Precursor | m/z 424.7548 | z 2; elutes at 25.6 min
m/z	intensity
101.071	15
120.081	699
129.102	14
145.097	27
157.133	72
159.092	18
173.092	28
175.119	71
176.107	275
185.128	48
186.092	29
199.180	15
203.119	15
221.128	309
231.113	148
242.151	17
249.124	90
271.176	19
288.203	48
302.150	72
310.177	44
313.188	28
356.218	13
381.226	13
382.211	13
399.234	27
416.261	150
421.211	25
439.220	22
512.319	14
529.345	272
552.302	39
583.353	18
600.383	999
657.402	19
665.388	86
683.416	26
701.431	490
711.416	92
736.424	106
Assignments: {"175.119": "y1", "288.203": "y2", "416.261": "y3", "529.345": "y4", "600.383": "y5", "701.431": "y6", "249.124": "b2", "271.176": "y2-NH3", "399.234": "y3-NH3", "512.319": "y4-NH3", "583.353": "y5-NH3", "683.416": "y6-H2O", "231.113": "b2-H2O", "302.150": "b3-H2O", "221.128": "a2", "145.097": "internal TA-CO", "157.133": "internal AL-CO", "173.092": "internal TA", "185.128": "internal AL", "242.151": "internal LQ", "313.188": "internal ALQ", "101.071": "Imm-Q", "120.081": "Imm-F"}
Proposed peptides:
* FTALQLR - high
Modified residues: none
Formula: C39H65N11O10
Error: +4.1 ppm
Explained intensity: 81%
Species: Akkermansia muciniphila
Precursor neutral mass: 847.495 Da
Order not shown by the fragments: none

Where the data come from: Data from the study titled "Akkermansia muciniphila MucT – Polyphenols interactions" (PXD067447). Source species: Akkermansia muciniphila ATCC BAA-835. Conditions of this sample: strain: MucT (ATCC BAA-835); material: cells; medium: basal medium; treatment: vehicle control; time: 12 h. The peptides come from proteins digested with trypsin. Measured on Orbitrap Exploris 480 (HCD).